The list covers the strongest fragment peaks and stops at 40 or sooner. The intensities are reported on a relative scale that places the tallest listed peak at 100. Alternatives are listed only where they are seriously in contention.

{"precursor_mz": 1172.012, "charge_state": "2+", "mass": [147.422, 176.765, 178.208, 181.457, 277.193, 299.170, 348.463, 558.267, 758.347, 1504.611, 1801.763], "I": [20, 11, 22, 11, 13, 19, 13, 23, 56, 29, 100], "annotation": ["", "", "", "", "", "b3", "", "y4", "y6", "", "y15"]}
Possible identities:
1. NALENPSLTDNWDDAEGYYR, probability 90%
Mods: none | Monoisotopic mass: 2342.0087 Da | Intensity explained: 63% | Cleavages seen: 4 of 19 | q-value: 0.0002 | Protein's organism: Trichoplusia ni | Precursor neutral mass: 2342.009 Da | Residues the ladder does not order: N1-L3, E4-N5, P6-D14, A15-E16, G17-R20

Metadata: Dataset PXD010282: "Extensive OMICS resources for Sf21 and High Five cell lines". Species in the dataset: Spodoptera frugiperda and Trichoplusia ni. Sample conditions: strain: High Five; material: cells; extract: tryptic peptides, high pH reversed-phase prefractionated; method: MaxQuant Andromeda peak list, HCD FTMS. Digest: trypsin. Fragments with a clear isotope pattern were recalculated as singly charged ions.